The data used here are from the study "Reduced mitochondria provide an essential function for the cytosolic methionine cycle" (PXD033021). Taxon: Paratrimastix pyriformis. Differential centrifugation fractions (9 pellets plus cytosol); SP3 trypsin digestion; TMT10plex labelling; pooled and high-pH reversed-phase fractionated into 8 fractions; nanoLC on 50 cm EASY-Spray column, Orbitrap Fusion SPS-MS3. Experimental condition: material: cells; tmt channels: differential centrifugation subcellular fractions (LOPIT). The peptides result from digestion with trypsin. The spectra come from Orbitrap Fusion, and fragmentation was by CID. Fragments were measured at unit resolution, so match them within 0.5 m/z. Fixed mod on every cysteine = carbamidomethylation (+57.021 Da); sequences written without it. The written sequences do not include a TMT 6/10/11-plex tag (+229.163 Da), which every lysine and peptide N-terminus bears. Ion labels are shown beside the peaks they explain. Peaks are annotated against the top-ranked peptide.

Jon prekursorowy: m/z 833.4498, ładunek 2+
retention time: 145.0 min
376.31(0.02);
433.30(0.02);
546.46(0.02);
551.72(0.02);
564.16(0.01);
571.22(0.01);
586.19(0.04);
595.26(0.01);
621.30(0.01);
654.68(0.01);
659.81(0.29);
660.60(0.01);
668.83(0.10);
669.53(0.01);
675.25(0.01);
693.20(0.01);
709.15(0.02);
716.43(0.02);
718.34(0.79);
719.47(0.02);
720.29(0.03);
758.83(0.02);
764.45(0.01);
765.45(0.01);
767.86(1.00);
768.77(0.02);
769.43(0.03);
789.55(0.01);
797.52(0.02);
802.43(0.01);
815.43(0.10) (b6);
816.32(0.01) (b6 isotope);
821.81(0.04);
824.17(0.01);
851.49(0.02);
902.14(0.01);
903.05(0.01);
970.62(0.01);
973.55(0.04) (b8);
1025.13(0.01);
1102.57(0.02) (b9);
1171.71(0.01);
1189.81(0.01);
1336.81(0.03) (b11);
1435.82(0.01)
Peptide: TQADAVSAESFVVL (confidence 90%)
Modified residues: only the fixed ones; Elemental formula: C71[13C]4H121N16[15N]O25; Mass error: +1.6 ppm; Explained intensity: 7%; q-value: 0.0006; Protein match: EGF-like domain-containing protein (PAPYR_5067, A0ABQ8UM10); Protein positions: 98-111; Taxon: Paratrimastix pyriformis; Precursor neutral mass: 1664.885 Da; Termini: one end was not made by the enzyme; Stretches of unproven order: T1-V6, S7-A8, S10-F11, V12-L14